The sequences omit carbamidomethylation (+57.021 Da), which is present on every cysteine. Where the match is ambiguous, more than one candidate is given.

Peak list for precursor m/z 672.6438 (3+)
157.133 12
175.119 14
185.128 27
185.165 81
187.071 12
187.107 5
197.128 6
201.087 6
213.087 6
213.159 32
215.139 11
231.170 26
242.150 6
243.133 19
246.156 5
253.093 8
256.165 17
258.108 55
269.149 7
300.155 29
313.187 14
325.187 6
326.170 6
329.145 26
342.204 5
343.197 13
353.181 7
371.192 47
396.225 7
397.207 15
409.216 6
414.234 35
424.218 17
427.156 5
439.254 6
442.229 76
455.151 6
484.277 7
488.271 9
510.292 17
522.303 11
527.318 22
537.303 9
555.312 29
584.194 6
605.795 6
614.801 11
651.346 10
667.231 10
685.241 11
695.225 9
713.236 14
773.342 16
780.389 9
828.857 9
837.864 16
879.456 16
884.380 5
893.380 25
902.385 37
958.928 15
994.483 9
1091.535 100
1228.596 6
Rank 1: VLEESDDHPDVEELYAR
ID confidence: very high
Mods: none | Cleavages seen: 14 of 16 | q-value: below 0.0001 | Taxon: Ruegeria pomeroyi | Neutral mass: 2014.910 Da | Stretches of unproven order: S5-D7
Labelled peaks: 175.12 (y1) | 185.17 (a2) | 213.16 (b2) | 246.16 (y2) | 342.20 (b3) | 409.22 (y3) | 455.15 (int. SDDH) | 522.30 (y4) | 605.80 (y10-H2O++) | 614.80 (y10++) | 651.35 (y5) | 773.34 (y13++) | 780.39 (y6) | 828.86 (y14-H2O++) | 837.86 (y14++) | 879.46 (y7) | 893.38 (y15-H2O++) | 902.39 (y15++) | 958.93 (y16++) | 994.48 (y8) | 1091.54 (y9) | 1228.60 (y10)

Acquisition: Species listed for the study: Alteromonas macleodii and Ruegeria pomeroyi DSS-3. Experimental condition: strain: DSS-3; material: cells; medium: acetate. Protein cleavage by trypsin. Which instrument? Orbitrap Fusion.